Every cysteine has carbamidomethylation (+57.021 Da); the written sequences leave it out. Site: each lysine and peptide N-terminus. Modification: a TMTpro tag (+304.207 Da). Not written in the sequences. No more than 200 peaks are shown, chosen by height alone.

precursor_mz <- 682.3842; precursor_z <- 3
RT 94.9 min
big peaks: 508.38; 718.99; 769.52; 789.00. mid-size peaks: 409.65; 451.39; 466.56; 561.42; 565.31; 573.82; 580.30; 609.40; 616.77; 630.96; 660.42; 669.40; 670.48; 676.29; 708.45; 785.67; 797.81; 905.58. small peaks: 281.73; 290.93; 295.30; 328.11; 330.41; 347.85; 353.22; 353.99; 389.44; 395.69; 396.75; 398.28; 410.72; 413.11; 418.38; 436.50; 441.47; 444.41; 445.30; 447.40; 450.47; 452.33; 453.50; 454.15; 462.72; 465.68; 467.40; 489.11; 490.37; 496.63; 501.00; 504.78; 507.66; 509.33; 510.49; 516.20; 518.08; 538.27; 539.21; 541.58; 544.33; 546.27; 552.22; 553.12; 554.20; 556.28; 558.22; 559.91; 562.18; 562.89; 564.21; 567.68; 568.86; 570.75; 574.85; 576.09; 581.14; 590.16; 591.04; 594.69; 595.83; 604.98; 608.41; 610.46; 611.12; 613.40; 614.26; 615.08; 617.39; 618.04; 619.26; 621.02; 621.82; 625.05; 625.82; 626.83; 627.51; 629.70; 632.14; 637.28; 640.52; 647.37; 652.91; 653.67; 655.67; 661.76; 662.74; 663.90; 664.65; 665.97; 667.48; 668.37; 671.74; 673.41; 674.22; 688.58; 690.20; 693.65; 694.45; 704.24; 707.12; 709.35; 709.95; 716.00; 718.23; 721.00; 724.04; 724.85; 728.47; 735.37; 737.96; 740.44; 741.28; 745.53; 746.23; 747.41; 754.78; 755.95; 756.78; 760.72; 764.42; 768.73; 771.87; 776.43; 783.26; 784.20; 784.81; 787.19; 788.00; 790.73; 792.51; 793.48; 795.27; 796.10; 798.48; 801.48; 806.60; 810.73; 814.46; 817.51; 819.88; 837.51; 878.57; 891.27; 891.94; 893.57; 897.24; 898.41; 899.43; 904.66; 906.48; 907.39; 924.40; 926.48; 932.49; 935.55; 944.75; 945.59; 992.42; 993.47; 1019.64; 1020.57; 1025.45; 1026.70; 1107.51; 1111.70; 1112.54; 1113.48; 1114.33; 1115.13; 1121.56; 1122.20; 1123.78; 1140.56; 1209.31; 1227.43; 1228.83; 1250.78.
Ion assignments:
- y1, 451.39
- y2, 580.30
- y3, 694.45
- y5, 924.40
- b1, 418.38
- b2, 565.31
- b5, 792.51
- b6, 905.58
- b8, 1121.56
- b8²⁺, 561.42
- b9, 1250.78
- b12²⁺, 797.81
- b3-H2O, 660.42
- b9-H2O²⁺, 616.77
- b12-H2O²⁺, 789.00
- y1 iso1, 452.33
- y2 iso1, 581.14
- b5 iso1, 793.48
Putative peptide: LFIGGLN[+0.9840]TETNEK
Conf.: 95%
Modified residues: deamidation on N7
Monoisotopic mass: 2044.1338 Da
Share of listed intensity explained: 21%
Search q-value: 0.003
Observed mass: 2044.131 Da
Order taken from the database: I3-G5, N7-T8

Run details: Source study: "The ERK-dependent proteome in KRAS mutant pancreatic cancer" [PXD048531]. The sample under study is from Homo sapiens. Recorded for this sample: material: cultured cells; health: pancreatic ductal adenocarcinoma (KRAS mutant); extract: total peptides (global proteome); multiplexed conditions: SCH772984 1 uM vs vehicle (DMSO), 1 h and 24 h; fraction: 8. The protein sample was treated with trypsin for digestion. Instrument: Orbitrap Fusion Lumos (fragmentation by CID). Fragment masses are of low resolution, good to about 0.5 m/z.